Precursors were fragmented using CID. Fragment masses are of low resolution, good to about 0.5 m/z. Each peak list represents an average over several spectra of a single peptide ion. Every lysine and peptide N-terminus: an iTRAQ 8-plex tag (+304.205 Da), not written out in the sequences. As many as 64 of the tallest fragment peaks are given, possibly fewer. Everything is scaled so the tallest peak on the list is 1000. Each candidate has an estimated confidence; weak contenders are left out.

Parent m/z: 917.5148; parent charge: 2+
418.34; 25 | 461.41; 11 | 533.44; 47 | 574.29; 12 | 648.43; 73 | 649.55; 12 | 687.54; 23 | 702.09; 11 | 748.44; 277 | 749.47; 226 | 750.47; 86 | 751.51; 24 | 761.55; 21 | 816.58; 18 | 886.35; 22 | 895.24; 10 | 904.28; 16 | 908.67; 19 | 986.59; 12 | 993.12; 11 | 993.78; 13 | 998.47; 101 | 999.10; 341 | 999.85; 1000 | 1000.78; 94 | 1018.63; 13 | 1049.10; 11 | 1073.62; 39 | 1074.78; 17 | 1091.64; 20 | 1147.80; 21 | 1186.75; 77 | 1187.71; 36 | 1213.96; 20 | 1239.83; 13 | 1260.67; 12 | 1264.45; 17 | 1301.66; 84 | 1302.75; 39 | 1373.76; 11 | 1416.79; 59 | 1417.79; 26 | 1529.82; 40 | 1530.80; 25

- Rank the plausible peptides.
  1. IDDISAVELIGGATR (99%)

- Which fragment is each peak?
  1301.66  y13
1186.75  y12
648.43  b3
1416.79  y14
533.44  b2
1073.62  y11
1302.75  y13 M+1
1187.71  y12 M+1
1417.79  y14 M+1
418.34  b1
687.54  y7
761.55  b4
1147.80  b8
1074.78  y11 M+1
1018.63  b7
649.55  b3 M+1

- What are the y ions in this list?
  y7, y11, y12, y13 and y14.

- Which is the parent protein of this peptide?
  Heat shock 70 kDa protein 17 (HSP70-17, F4JMJ1), residues 366 to 380.